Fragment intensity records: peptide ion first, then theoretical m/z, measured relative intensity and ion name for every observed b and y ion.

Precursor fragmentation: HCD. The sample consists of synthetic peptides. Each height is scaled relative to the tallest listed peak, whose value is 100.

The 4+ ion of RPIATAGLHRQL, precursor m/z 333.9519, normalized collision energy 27
132.102	7	y1
254.161	100	b2
277.164	26	y4^2+
333.706	22	y5^2+
334.198	28	b7^2+
362.217	37	y6^2+
367.245	79	b3
397.735	42	y7^2+
416.262	19	y3
438.282	22	b4
448.259	34	y8^2+
483.778	24	y9^2+
553.320	47	y4
666.405	11	y5
723.426	46	y6
794.463	17	y7

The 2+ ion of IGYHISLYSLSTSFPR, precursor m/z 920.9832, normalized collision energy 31
272.172	9	y2
471.235	40	b4
584.319	14	b5
671.351	8	b6
694.352	13	y6
807.436	8	y7
894.468	20	y8
1057.531	29	y9
1170.615	18	y10
1257.647	100	y11
1370.731	30	y12

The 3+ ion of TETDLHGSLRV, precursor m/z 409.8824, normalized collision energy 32
118.086	6	y1
231.098	12	b2
274.187	3	y2
334.696	68	y6^2+
387.271	3	y3
391.238	18	y7^2+
448.751	11	y8^2+
474.303	10	y4
499.275	20	y9^2+
531.325	100	y5
563.796	5	y10^2+
668.384	45	y6
781.468	6	y7
896.495	6	y8

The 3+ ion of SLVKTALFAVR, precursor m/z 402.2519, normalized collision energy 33
175.119	45	y1
201.123	25	b2
246.650	6	y4^2+
265.171	1	b5^2+
274.187	28	y2
300.192	5	b3
300.689	1	b6^2+
345.224	98	y3
428.287	3	b4
453.282	8	y8^2+
492.293	100	y4
502.816	1	y9^2+
529.334	7	b5
600.372	19	b6
605.377	15	y5
676.414	17	y6
713.456	6	b7
777.462	46	y7
905.557	3	y8

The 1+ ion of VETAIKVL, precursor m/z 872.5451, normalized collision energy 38
229.118	96	b2
231.170	5	y2
330.166	100	b3
359.265	28	y3
401.203	59	b4
472.349	2	y4
514.287	10	b5
642.382	5	b6
741.451	16	b7

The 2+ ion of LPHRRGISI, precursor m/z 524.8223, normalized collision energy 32
110.071	1	Imm-H
132.102	1	y1
211.144	1	b2
219.134	3	y2
330.706	2	b5^2+
348.203	1	b3
359.217	1	b6^2+
415.759	2	b7^2+
419.754	3	y7^2+
459.275	6	b8^2+
468.280	100	y8^2+
504.304	2	b4
545.341	1	y5
701.442	1	y6
838.501	1	y7
935.553	1	y8

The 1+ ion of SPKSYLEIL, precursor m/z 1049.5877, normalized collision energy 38
185.092	83	b2
313.187	90	b3
400.219	100	b4
563.282	36	b5
676.366	53	b6
805.409	34	b7

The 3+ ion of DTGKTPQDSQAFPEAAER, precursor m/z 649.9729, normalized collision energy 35
175.119	15	y1
217.082	15	b2
304.162	2	y2
336.669	28	y6^2+
364.682	1	b7^2+
375.199	3	y3
402.198	4	b4
410.203	3	y7^2+
422.196	2	b8^2+
446.236	18	y4
465.712	3	b9^2+
503.246	9	b5
529.741	2	b10^2+
565.260	6	b11^2+
575.278	12	y5
600.299	1	b6
672.331	100	y6
723.336	2	y13^2+
728.357	5	b7
819.400	24	y7
843.384	6	b8
866.418	1	y16^2+
890.437	19	y8
930.416	3	b9
1018.495	2	y9
1058.475	1	b10
1105.527	1	y10
1129.512	3	b11

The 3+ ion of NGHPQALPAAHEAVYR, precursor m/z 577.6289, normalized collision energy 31
175.119	9	y1
267.625	1	b5^2+
303.143	2	b6^2+
309.131	66	b3
338.182	2	y2
359.685	3	b7^2+
387.698	41	y6^2+
408.212	5	b8^2+
423.217	11	y7^2+
437.251	7	y3
443.730	1	b9^2+
507.262	45	y9^2+
508.288	32	y4
534.242	5	b5
547.778	8	b11^2+
563.804	8	y10^2+
599.322	6	y11^2+
605.279	19	b6
612.299	9	b12^2+
637.330	52	y5
647.818	7	b13^2+
663.352	9	y12^2+
697.352	2	b14^2+
711.878	88	y13^2+
718.363	30	b7
774.389	28	y6
845.426	16	y7
886.453	10	b9
916.464	13	y8
957.490	23	b10
1013.516	100	y9
1126.600	8	y10
1197.637	15	y11
1325.696	2	y12

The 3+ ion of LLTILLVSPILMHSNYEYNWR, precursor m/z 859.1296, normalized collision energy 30
175.119	25	y1
227.175	69	b2
328.223	75	b3
441.307	20	b4
861.906	79	y13^2+
905.422	100	y14^2+
954.957	66	y15^2+
1011.499	75	y16^2+
1044.453	13	y7
1068.041	21	y17^2+
1131.485	57	y8
1268.544	23	y9
1399.585	37	y10

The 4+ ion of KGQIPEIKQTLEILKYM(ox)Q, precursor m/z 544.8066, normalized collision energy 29
147.076	100	y1
186.124	3	b2
294.112	11	y2
314.182	7	b3
349.681	13	y5^2+
375.221	4	b10^3+
406.223	12	y6^2+
427.266	91	b4
457.175	15	y3
470.744	4	y7^2+
511.803	7	b9^2+
524.319	5	b5
527.286	4	y8^2+
562.327	55	b10^2+
585.270	51	y4
618.869	25	b11^2+
628.372	5	b16^3+
653.362	19	b6
677.383	11	b17^3+
683.390	67	b12^2+
698.354	87	y5
705.887	5	y11^2+
739.932	20	b13^2+
766.446	32	b7
796.475	7	b14^2+
811.438	36	y6
894.541	7	b8
940.481	25	y7